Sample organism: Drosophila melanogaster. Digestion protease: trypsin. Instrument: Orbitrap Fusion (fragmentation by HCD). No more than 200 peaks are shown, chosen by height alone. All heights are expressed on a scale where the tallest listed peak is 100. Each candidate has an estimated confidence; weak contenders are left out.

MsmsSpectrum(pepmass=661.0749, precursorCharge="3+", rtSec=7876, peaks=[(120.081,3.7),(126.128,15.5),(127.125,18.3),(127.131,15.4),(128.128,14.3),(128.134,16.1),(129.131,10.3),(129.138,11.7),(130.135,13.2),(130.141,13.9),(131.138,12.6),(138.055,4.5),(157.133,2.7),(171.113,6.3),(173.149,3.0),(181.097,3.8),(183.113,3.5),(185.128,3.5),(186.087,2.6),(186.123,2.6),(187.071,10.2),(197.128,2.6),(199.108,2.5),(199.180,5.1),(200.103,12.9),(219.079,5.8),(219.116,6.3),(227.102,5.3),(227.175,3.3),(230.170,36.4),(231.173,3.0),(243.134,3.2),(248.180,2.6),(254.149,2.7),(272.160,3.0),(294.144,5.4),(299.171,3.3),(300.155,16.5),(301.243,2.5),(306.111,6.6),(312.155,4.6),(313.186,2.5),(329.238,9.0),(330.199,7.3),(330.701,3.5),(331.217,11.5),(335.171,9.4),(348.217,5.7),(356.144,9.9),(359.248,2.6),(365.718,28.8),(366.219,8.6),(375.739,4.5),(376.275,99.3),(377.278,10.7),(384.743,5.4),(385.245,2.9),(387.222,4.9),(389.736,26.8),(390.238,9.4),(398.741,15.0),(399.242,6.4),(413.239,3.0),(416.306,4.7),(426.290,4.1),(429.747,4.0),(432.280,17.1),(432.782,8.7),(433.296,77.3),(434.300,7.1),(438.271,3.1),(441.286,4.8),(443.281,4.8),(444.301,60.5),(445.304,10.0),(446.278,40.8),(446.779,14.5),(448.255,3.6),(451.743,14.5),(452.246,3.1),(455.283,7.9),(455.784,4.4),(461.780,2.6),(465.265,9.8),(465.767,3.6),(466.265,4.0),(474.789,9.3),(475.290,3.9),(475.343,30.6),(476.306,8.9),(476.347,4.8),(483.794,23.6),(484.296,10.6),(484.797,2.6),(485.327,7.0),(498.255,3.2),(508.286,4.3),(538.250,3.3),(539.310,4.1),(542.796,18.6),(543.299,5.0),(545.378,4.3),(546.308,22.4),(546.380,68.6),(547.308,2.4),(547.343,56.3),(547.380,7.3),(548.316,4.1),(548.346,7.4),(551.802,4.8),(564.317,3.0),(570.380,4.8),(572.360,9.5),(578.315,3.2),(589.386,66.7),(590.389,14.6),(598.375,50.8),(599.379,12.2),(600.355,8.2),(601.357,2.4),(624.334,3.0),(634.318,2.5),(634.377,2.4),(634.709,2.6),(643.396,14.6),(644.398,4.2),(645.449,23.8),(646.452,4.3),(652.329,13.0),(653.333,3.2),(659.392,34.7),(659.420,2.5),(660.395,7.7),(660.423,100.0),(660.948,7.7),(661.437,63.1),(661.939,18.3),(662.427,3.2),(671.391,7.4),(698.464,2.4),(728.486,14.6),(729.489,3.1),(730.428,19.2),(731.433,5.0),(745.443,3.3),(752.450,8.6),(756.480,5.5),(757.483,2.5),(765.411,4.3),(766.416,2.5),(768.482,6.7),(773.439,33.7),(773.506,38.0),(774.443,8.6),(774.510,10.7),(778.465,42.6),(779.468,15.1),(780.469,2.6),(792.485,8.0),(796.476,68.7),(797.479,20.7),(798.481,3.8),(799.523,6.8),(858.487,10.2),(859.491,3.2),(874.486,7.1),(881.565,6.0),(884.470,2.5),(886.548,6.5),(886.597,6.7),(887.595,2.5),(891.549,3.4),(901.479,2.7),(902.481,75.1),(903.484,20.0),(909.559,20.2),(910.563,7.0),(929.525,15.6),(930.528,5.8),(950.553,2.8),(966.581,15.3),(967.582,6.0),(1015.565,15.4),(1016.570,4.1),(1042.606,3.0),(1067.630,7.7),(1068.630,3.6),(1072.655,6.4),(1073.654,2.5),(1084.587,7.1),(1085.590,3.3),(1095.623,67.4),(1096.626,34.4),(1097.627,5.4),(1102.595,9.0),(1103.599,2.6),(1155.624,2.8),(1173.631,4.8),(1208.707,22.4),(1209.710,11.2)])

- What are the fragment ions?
  y1 376.275; y2 475.343; y3 589.386; y5 773.506; y6 886.597; y8 1072.655; b1 331.217; b2 444.301; b4 598.375; b6 796.476; b7 909.559; b8 966.581; b9 1095.623; b10 1208.707; y1-NH3 359.248; y3-NH3 572.360; y4-NH3 643.396; y5-NH3 756.480; b2-H2O 426.290; b6-H2O 778.465; b7-H2O 891.549; a2 416.306; a4 570.380; a6 768.482; a7 881.565; a9 1067.630; int(TIG-H2O) 254.149; int(TIG) 272.160; int(IAN) 299.171; int(IGE) 300.155; int(IGEL) 413.239; int(PGPTI) 466.265; int(PTIGE) 498.255; whole tag 230.170; reporter 126.128; reporter 127.125; reporter 127.131; reporter 128.128; reporter 128.134; reporter 129.131; reporter 129.138; reporter 130.135; reporter 130.141; reporter 131.138; whole tag M+1 231.173; y1 M+1 377.278; b2 M+1 445.304; y2 M+1 476.347; y3 M+1 590.389; b4 M+1 599.379; y4-NH3 M+1 644.398; y5-NH3 M+1 757.483; y5 M+1 774.510; b6-H2O M+1 779.468; b6-H2O M+2 780.469; b6 M+1 797.479; b6 M+2 798.481; y6 M+1 887.595; b7 M+1 910.563; b8 M+1 967.582; a9 M+1 1068.630; y8 M+1 1073.654; b9 M+1 1096.626; b9 M+2 1097.627; b10 M+1 1209.710

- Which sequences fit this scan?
  [TMT6plex]-TLPGPTIGELIANVK[TMT6plex]
How sure: 99%

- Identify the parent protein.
  Probable cytochrome P450 4s3 (Cyp4s3, Q9VXY0), residues 34 to 48.

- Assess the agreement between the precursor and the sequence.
  The calculated m/z comes out at 661.0748, for an error of +0.2 ppm.

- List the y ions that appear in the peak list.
  y1, y2, y3, y5, y6 and y8.

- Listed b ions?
  b1, b2, b4, b6, b7, b8, b9 and b10.